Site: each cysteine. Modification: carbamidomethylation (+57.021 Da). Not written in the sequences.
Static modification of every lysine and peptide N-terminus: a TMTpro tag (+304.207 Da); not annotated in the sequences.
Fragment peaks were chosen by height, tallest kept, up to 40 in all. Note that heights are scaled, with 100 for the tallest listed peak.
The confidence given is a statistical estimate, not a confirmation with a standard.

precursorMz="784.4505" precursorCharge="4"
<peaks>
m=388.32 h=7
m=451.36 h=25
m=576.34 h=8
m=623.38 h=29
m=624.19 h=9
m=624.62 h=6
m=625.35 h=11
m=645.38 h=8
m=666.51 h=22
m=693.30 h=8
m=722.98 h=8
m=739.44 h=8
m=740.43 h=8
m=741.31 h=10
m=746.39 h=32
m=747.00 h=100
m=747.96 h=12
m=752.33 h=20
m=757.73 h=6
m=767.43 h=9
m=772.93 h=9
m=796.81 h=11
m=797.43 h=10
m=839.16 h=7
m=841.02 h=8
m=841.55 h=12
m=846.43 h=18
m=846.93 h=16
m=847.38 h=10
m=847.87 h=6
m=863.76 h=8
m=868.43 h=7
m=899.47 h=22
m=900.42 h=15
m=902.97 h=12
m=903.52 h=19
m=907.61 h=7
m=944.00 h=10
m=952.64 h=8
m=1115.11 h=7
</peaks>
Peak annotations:
  451.36 y1
  623.38 y3
  752.33 y4
  899.47 y5
  666.51 y6++
  722.98 y7++
  944.00 y11++
  1115.11 y15++
  693.30 b3
  907.61 b5
  747.00 b11++
  796.81 b12++
  846.43 b13++
  902.97 b14++
  624.19 y3 13C
  900.42 y5 13C
Putative peptide: IFQTLNGAVDEVVLKFEN(+0.98)GK (probable)
Modifications: deamidation on N18 | Elemental formula: C125[13C]21H235N27[15N]6O41 | Calculated monoisotopic mass: 3133.7845 Da | Explained intensity: 57% | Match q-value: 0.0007

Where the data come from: The sample was prepared from Homo sapiens. Experimental condition: material: cultured cells; mixed conditions: mesothelioma patient-derived cell lines 7T, 8T, 13T and healthy primary control cells. The protease here was trypsin. The mass spectrometer used was Orbitrap Fusion Lumos, with CID as the fragmentation method. Expect fragment mass errors of up to 0.5 m/z.